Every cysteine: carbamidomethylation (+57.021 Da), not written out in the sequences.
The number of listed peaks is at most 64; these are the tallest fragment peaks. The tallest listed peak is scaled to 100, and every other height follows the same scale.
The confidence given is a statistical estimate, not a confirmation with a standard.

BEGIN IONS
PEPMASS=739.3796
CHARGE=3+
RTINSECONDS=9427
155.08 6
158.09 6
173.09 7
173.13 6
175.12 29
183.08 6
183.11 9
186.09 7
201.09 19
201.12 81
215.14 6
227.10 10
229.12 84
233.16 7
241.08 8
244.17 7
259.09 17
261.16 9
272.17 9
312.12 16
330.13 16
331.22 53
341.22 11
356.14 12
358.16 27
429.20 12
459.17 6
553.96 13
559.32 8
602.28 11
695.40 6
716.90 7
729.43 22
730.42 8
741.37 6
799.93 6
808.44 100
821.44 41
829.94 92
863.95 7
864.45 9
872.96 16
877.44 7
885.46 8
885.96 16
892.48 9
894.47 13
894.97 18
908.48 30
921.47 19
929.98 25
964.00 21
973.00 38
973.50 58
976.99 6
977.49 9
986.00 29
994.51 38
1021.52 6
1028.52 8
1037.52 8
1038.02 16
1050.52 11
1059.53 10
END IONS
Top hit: (carb)-VEEAEPEEFVVEKVLDRR [likely, 70%]; alternatively VEEAEPEEFVVEK(carb)VLDRR [long shot, 30%]
The peaks do not settle the modification site.
Precursor neutral mass: 2215.117 Da
Peak labels (top candidate): 158.09 is y1-NH3, 175.12 is y1, 312.12 is internal EEA-H2O, 330.13 is internal EEA, 331.22 is y2, 356.14 is internal EPE, 459.17 is internal EEAE, 602.28 is internal PEEFV, 695.40 is y11^2+, 799.93 is y13-NH3^2+, 808.44 is y13^2+, 863.95 is y14-H2O^2+, 864.45 is y14-NH3^2+, 872.96 is y14^2+, 877.44 is b15-NH3^2+, 908.48 is y15^2+, 964.00 is y16-H2O^2+, 973.00 is y16^2+, 973.50 is y16^2+ isotope, 1021.52 is b17^2+, 1028.52 is y17-H2O^2+, 1037.52 is y17^2+, 1038.02 is y17^2+ isotope

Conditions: Sample: Homo sapiens. The sample: strain: LoVo. The protein sample was treated with trypsin for digestion. Ion dissociation was performed by HCD.